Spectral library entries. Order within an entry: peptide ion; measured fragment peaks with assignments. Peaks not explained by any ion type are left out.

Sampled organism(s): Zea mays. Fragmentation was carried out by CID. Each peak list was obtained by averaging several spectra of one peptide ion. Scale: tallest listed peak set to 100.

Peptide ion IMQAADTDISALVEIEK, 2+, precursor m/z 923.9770
888.490 / 100.0 = y8
801.903 / 94.8 = y15(2+)
518.273 / 70.6 = y4
373.184 / 69.9 = b3
444.220 / 62.6 = b4
515.257 / 55.6 = b5
630.283 / 49.5 = b6
1116.599 / 44.1 = y10
801.462 / 43.9 = y7
1332.670 / 43.7 = y12
792.898 / 43.5 = y15-H2O(2+)
617.342 / 42.5 = y5
914.959 / 41.9 = p-H2O(2+)
730.422 / 41.8 = y6
846.355 / 40.0 = b8
1001.575 / 38.9 = y9
867.424 / 38.8 = y16(2+)
1403.709 / 38.2 = y13
1217.646 / 36.1 = y11
731.330 / 30.9 = b7
389.233 / 29.0 = y3
402.174 / 27.2 = int(MQAA)
959.434 / 21.5 = b9
1474.747 / 20.2 = y14
Match probability: 99%